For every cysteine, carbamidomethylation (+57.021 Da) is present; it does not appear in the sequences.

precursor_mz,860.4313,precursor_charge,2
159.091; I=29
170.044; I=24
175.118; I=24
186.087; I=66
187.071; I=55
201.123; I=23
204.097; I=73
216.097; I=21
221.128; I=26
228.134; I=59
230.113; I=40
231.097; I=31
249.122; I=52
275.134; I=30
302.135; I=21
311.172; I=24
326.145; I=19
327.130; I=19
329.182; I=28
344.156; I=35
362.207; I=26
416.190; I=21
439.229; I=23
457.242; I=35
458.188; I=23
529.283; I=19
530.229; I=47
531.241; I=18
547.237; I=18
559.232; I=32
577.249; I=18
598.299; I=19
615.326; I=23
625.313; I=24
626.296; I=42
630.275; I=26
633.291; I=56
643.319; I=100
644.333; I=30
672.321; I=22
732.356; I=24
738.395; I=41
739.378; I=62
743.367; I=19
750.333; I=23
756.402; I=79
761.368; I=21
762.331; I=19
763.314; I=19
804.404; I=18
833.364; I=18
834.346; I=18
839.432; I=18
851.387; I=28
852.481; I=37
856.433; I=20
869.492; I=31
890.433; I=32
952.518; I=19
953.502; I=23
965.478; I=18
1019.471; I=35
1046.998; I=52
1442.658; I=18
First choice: INTQWLLTSGTTEANA
Estimated confidence: secure
Modified residues: none; Calculated mass: 1718.8475 Da; Protein match: Streptavidin (P22629); Residues: 128-143; Observed mass: 1718.848 Da; Peptide ends: one end was not made by the enzyme; Order not shown by the fragments: I1-N2, S9-E13, N15-A16
Annotation: 643.319 b5 | 756.402 b6 | 204.097 y2 | 186.087 y2-H2O | 739.378 b6-NH3 | 228.134 b2 | 187.071 y2-NH3 | 626.296 b5-NH3 | 738.395 b6-H2O | 230.113 int(TQ) | 457.242 b4 | 344.156 int(NTQ) | 869.492 b7 | 231.097 int(TE) | 275.134 y3 | 159.091 imm W | 329.182 b3 | 311.172 b3-H2O | 625.313 b5-H2O | 439.229 b4-H2O | 953.502 b8-NH3 | 615.326 a5 | 750.333 y8 | 216.097 int(NT) | 302.135 int(TEA) | 416.190 int(TQW) | 952.518 b8-H2O | 326.145 int(NTQ-H2O) | 833.364 y9-H2O | 834.346 y9-NH3

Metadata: The biological material was derived from Nicotiana benthamiana. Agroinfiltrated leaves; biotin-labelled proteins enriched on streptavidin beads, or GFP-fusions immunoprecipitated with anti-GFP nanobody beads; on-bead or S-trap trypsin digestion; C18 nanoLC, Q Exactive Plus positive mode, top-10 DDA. Recorded for this sample: material: leaf; treatment: biotin labelling; time: 30 min; extract: streptavidin enrichment of biotinylated proteins. Proteins were digested with trypsin. Fragmentation = HCD.